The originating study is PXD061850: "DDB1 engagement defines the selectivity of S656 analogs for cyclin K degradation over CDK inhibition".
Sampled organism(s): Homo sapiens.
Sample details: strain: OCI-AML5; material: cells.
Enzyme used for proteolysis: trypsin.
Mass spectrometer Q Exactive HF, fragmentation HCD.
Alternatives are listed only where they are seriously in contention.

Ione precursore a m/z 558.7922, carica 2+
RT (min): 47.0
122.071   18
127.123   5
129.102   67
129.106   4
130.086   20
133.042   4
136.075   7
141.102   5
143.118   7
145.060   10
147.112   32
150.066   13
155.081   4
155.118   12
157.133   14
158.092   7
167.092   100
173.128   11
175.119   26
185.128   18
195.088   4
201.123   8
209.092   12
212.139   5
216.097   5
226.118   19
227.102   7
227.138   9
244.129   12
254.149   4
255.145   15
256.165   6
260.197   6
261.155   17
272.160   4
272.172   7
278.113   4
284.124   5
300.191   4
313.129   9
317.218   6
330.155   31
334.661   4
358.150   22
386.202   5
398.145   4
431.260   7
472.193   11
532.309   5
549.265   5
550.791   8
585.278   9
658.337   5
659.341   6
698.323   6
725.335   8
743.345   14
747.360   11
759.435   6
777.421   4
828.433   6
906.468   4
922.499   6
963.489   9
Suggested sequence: [Carbamidomethyl]-HYGGLTGLNK
Match probability: 55%
Other possibilities: H[Carbamidomethyl]YGGLTGLNK (confidence 30%)
Ion assignments (first sequence): 129.10 y1-H2O | 130.09 y1-NH3 | 136.08 imm. Y | 147.11 y1 | 167.09 a1 | 195.09 b1 | 244.13 y2-NH3 | 254.15 int. GLT-H2O | 261.16 y2 | 272.16 int. GLT | 278.11 int. YGG | 330.16 a2 | 334.66 b6-H2O 2+ | 358.15 b2 | 386.20 int. TGLN | 431.26 y4 | 472.19 b4 | 532.31 y5 | 585.28 b5 | 725.34 b7-H2O | 743.35 b7 | 759.44 y8 | 922.50 y9